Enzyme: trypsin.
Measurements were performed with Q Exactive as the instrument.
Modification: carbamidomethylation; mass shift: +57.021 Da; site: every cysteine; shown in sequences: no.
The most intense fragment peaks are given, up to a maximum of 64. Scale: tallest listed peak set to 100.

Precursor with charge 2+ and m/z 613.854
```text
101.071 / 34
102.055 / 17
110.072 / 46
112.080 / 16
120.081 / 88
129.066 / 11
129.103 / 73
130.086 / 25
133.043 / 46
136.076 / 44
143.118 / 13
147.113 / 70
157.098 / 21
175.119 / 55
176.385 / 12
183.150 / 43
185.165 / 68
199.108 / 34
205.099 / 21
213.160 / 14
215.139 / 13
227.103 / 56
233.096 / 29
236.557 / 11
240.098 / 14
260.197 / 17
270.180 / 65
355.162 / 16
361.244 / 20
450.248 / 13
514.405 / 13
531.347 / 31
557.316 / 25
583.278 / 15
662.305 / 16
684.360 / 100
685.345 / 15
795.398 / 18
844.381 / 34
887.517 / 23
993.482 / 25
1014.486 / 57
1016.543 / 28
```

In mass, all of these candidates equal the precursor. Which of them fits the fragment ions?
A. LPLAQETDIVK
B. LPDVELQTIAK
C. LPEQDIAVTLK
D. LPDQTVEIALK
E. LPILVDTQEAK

Candidate C.

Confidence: near certain
Peaks accounted for: 101.071 -> imm(Q) | 102.055 -> imm(E) | 129.103 -> y1-18 | 130.086 -> y1-17 | 147.113 -> y1 | 183.150 -> a2 | 260.197 -> y2 | 355.162 -> internal-PEQ | 361.244 -> y3 | 531.347 -> y5 | 557.316 -> y10(2+) | 583.278 -> b5 | 887.517 -> y8 | 1016.543 -> y9